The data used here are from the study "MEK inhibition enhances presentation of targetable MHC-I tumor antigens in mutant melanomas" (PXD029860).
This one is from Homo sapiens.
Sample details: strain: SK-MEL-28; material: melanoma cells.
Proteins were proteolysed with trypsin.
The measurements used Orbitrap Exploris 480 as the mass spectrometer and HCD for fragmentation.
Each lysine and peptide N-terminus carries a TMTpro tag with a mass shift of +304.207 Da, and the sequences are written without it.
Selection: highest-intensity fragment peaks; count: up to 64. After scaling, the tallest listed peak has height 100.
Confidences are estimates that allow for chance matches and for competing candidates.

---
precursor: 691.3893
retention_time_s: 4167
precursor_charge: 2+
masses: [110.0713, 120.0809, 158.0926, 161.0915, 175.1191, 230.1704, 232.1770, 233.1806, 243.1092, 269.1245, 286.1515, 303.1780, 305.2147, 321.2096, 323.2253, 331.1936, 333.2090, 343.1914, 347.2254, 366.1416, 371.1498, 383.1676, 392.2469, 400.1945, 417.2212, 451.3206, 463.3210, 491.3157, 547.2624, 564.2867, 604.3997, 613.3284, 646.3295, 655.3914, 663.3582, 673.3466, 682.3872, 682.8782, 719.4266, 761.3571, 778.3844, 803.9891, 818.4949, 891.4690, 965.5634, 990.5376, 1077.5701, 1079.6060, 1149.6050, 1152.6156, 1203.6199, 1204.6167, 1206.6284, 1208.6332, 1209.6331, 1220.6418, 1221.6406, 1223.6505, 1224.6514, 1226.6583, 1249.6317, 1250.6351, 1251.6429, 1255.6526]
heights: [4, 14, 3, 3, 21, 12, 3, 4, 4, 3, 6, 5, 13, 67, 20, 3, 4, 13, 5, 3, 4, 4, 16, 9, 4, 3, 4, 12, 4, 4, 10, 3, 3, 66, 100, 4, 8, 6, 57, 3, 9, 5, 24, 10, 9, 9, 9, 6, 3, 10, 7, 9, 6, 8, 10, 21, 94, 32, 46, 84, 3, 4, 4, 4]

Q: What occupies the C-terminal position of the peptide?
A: Arginine, i.e. R.

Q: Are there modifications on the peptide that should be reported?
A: No reportable modification.

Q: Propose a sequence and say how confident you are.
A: SVIDVFNQR
Est. probability: 0.99
Other contenders: -

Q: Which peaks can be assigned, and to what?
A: y1 at 175.1191 | y2 at 303.1780 | y3 at 417.2212 | y4 at 564.2867 | y5 at 663.3582 | y6 at 778.3844 | y7 at 891.4690 | y8 at 990.5376 | b1 at 392.2469 | b2 at 491.3157 | b3 at 604.3997 | b4 at 719.4266 | b5 at 818.4949 | b6 at 965.5634 | b7 at 1079.6060 | y1-NH3 at 158.0926 | y2-NH3 at 286.1515 | y3-NH3 at 400.1945 | y4-NH3 at 547.2624 | y5-NH3 at 646.3295 | y6-NH3 at 761.3571 | a2 at 463.3210 | parent-H2O^2 at 682.3872 | parent-NH3^2 at 682.8782 | F immonium at 120.0809 | whole tag at 305.2147

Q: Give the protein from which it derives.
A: Cytoplasmic dynein 2 heavy chain 1 (DYNC2H1, Q8NCM8), residues 3951 to 3959.

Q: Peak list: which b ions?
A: b1, b2, b3, b4, b5, b6 and b7.